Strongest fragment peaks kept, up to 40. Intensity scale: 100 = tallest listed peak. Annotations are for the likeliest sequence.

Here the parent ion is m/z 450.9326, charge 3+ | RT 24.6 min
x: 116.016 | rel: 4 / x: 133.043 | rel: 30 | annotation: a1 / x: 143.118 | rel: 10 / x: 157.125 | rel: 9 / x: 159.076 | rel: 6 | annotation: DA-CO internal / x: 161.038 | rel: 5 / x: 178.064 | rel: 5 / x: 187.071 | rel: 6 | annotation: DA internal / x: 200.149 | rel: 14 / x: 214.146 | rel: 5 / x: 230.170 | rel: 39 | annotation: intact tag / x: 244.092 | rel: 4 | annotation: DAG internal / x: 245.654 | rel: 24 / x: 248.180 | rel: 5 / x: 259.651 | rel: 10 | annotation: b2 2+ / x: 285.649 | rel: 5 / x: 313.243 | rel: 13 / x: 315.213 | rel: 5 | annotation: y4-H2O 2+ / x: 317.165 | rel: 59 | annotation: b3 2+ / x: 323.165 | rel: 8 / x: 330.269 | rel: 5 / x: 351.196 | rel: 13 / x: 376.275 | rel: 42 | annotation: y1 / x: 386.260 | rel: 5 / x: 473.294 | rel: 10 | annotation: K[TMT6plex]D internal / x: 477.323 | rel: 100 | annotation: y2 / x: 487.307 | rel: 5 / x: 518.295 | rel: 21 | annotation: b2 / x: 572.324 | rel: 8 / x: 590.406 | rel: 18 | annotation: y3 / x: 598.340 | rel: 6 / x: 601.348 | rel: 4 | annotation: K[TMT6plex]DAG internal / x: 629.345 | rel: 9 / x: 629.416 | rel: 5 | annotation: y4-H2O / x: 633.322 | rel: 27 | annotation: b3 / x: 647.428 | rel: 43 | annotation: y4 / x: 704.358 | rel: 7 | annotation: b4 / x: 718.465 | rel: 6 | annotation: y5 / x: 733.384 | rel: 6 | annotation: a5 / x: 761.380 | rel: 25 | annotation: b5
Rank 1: C[Carbamidomethyl]K[TMT6plex]DAGLTK[TMT6plex], probability 99%
Molecular formula: C52[13C]8H105N13[15N]2O17S | Calculated monoisotopic mass: 1349.7743 Da | Error: +1.3 ppm | Intensity explained: 75% | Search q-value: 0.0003

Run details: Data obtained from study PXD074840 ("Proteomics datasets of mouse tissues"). This sample is of Mus musculus origin. Sample conditions: strain: C57BL/6N; sex: male and female mixed in TMT set. Enzyme used for proteolysis: trypsin. Instrument used: Orbitrap Exploris 240. Fragmentation used: HCD.